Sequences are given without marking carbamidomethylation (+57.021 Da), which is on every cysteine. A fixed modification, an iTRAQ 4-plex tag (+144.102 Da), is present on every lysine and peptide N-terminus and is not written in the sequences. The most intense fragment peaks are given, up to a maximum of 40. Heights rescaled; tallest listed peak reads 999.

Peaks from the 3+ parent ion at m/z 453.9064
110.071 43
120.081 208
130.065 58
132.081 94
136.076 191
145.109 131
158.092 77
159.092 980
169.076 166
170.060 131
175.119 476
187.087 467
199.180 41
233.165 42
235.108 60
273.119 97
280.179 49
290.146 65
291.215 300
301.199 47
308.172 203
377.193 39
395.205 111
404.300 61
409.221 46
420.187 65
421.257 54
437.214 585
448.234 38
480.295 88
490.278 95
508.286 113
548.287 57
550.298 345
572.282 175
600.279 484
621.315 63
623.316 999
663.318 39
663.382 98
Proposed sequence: YEYPLIFDR [0.99]
Modifications: only the fixed ones | Formula: C63[13C]3H94N13[15N]O17 | Bond coverage: 7 of 8 | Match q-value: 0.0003 | Protein match: WD repeat-containing protein 64 (Wdr64, Q9D565) | Position in protein: 943-951
Assignments:
- imm(F), 120.08
- imm(Y), 136.08
- cleaved tag, 145.11
- y1-17, 158.09
- y1, 175.12
- y2-17, 273.12
- a1, 280.18
- y2, 290.15
- b1, 308.17
- a2, 409.22
- y3-17, 420.19
- b2, 437.21
- prec-17(3+), 448.23
- y4, 550.30
- a3, 572.28
- b3, 600.28
- y5, 663.38

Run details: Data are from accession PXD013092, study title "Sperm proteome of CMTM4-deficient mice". Sample origin: Mus musculus. The sample: material: sperm; itraq mix: Cmtm4 knockout and wild type. Proteins were cut into peptides with trypsin. Data were collected on Q Exactive.